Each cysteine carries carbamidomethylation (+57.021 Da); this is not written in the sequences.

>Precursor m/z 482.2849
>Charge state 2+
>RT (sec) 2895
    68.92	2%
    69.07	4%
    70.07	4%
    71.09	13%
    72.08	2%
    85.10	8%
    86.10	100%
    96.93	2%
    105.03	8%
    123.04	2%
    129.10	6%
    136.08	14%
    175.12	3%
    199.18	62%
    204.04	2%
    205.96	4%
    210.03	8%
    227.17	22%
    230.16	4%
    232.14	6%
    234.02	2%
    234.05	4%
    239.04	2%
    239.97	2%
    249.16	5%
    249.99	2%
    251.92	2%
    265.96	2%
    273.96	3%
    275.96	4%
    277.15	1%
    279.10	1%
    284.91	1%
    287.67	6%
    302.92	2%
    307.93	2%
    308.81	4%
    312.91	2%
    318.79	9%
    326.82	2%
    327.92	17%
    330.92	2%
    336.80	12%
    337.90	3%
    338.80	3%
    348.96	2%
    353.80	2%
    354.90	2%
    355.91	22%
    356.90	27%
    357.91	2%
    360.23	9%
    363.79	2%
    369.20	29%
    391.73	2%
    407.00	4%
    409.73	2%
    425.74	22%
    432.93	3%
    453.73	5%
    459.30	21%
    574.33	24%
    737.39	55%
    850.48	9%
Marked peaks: 175.12 = y1 +R; 232.14 = y2 +G; 360.23 = y3 +K; 459.30 = y4 +V; 230.16 = y4++; 574.33 = y5 +D; 287.67 = y5++; 737.39 = y6 +Y; 369.20 = y6++; 850.48 = y7 +L; 425.74 = y7++; 227.17 = b2 +IL; 199.18 = a2; 249.16 = internal-LY-CO; 277.15 = internal-LY; 279.10 = internal-YD; 72.08 = V immonium; 86.10 = L/I immonium; 136.08 = Y immonium
Shortlist:
#1 ILYDVKGR, 0.99
Mods: none | Theoretical neutral mass: 962.5549 Da | Matched intensity: 65% | Cleavages seen: 7 of 7 | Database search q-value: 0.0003 | Source protein: 40S ribosomal protein S4 (Tc00.1047053509683.117, Q4D5P4) | Residues: 98-105 | Protein's organism: Trypanosoma cruzi | Order not shown by the fragments: none

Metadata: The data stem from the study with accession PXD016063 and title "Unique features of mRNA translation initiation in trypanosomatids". Organisms in this study: Leishmania tarentolae and Trypanosoma cruzi strain CL Brener. Proteins were subjected to digestion with trypsin. Instrument used: Q Exactive.